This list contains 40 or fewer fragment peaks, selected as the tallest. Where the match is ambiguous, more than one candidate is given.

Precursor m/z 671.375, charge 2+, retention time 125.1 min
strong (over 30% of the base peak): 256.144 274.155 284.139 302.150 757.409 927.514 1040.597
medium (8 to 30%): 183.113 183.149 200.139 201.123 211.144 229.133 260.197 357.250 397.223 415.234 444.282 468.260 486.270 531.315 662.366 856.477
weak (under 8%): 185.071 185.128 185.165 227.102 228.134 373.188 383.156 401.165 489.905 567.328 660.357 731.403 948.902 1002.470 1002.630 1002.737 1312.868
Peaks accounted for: y2 260.197, y3 357.250, y4 444.282, y5 531.315, y6 660.357, y7 757.409, y8 856.477, y9 927.514, y10 1040.597, b2 302.150, b3 415.234, b4 486.270, b2-H2O 284.139, b3-H2O 397.223, b4-H2O 468.260, b5-H2O 567.328, a2 274.155, p-H2O²⁺ 662.366, internal PI-CO 183.149, internal LA 185.128, internal PI 211.144, internal PE 227.102, internal PESS 401.165
Proposed peptides:
#1 W(+15.99)VLAVPESSPIK | fair, 75%
Precursor neutral mass: 1340.735 Da

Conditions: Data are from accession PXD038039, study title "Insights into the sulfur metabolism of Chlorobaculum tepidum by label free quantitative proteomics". Sample origin: Chlorobaculum tepidum TLS. The peptides result from digestion with trypsin. Fragmentation technique: HCD.